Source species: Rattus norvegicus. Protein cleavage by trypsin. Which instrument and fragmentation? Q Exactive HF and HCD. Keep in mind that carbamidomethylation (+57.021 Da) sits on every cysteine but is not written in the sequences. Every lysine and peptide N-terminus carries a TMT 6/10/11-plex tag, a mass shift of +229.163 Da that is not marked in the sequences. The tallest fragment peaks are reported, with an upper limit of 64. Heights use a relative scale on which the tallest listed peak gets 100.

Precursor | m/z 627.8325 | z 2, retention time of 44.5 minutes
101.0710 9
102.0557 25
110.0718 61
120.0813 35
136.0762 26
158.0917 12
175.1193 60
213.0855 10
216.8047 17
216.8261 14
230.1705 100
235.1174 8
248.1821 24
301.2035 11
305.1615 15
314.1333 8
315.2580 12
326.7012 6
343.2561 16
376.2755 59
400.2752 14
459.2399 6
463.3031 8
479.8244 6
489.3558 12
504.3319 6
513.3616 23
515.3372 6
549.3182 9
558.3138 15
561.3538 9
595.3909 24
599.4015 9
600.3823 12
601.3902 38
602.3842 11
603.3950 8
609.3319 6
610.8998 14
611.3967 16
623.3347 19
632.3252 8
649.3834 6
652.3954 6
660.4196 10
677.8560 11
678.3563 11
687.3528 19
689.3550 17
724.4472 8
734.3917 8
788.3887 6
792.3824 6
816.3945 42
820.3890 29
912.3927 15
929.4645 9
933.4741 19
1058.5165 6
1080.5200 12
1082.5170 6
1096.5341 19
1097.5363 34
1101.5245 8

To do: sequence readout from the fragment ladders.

The neutral mass calculated from the precursor m/z 627.8325 and charge 2+ is 1253.650 Da.

y series, C-terminal residue first, counted from water plus a proton (19.018):
y1 175.1193: +156.1015 = R
y? 623.3347: +448.2154 = an unread stretch
y? 912.3927: +289.0580 = possibly C(+57.02) + E (order not shown)
Beyond the last y ion, up to the whole peptide (MH+): 342.27 = L/I with the terminal +229.16

b series, N-terminal end first, starting from the mass of a proton (1.007):
b1 343.2561: +342.2488 = L/I with the terminal +229.16
b3 632.3252: +289.0691 = possibly C(+57.02) + E (order not shown)
b4 689.3550: +57.0298 = G
b5 820.3890: +131.0340 = M
b6 933.4741: +113.0851 = L/I
Interval from the last b ion to the full peptide (MH+ less H2O): 303.17 = possibly F + R (order not shown)

b 933.4741 plus y 175.1193 differs from the neutral mass plus two protons by 147.07 = F

What the steps support is L[289.0691]GMLFR; they leave the rest open. Leu and Ile weigh the same, so both are written L.

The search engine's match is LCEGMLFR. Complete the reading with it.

289.0691 = C[+57.0215]E (calculated 289.073)
The whole peptide comes to 1253.646 Da, against 1253.650 measured.

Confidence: confident, 99%
Ions assigned: y1 = 175.1193, y5 = 623.3347, y7 = 912.3927, b1 = 343.2561, b3 = 632.3252, b4 = 689.3550, b5 = 820.3890, b6 = 933.4741, y1-17 = 158.0917, y2-17 = 305.1615, a1 = 315.2580, imm(E) = 102.0557, imm(F) = 120.0813, tag ion = 230.1705